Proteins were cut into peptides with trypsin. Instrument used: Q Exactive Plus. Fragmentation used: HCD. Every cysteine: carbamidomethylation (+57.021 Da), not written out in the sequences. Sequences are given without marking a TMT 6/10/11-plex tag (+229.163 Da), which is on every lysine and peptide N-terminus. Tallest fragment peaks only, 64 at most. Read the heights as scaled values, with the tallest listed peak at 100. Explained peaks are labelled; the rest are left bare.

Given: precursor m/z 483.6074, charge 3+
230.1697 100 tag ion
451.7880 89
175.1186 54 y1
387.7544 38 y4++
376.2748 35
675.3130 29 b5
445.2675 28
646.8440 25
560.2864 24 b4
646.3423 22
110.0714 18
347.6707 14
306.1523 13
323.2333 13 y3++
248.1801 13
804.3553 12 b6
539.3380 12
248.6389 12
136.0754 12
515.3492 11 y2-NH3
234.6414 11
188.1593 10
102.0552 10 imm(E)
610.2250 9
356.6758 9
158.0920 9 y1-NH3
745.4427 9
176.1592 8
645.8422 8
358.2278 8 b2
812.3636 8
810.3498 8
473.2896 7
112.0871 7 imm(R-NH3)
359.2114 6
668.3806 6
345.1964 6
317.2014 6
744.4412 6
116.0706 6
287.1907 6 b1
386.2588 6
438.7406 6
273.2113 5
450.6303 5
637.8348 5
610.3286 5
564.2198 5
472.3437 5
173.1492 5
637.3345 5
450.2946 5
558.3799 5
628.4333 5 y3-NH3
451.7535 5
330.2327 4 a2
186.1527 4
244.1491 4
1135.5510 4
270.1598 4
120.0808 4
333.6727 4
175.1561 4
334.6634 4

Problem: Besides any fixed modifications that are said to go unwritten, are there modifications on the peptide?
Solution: Modifications to report: none.

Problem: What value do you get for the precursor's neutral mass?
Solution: Using (m/z − 1.00728) × 3, the mass is 1447.800 Da.

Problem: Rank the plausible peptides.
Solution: {"GASDDEIKR": "99%"}

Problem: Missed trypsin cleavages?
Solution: No cut occurred after K8, so the count is 1.